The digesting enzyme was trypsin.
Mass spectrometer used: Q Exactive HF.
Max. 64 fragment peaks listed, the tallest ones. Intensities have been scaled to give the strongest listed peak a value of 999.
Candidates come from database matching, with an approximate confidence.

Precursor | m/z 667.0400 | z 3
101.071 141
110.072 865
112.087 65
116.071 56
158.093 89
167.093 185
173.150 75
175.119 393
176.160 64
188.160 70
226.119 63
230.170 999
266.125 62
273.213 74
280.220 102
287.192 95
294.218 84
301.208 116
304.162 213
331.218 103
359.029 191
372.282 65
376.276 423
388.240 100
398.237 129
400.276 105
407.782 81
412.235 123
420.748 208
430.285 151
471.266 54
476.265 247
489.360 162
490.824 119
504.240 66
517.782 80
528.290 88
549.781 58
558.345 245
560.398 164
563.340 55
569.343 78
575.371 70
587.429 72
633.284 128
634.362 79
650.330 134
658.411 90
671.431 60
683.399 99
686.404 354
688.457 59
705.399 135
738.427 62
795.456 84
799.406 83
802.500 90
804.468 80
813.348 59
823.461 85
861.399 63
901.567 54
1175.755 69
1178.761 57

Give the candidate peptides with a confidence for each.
{"[TMT6plex]-TVQQHQM[Oxidation]VNQALK[TMT6plex]": "probable"}

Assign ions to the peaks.
230.170  cleaved tag
110.072  imm H
376.276  y1
686.404  b4
476.265  b6^2
558.345  b3
560.398  y3
489.360  y2
430.285  b2
101.071  imm Q
412.235  b5^2
331.218  b1
802.500  y5
658.411  a4
823.461  b5
671.431  y4-NH3
688.457  y4
549.781  b7^2
901.567  y6

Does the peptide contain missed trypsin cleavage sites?
It has none.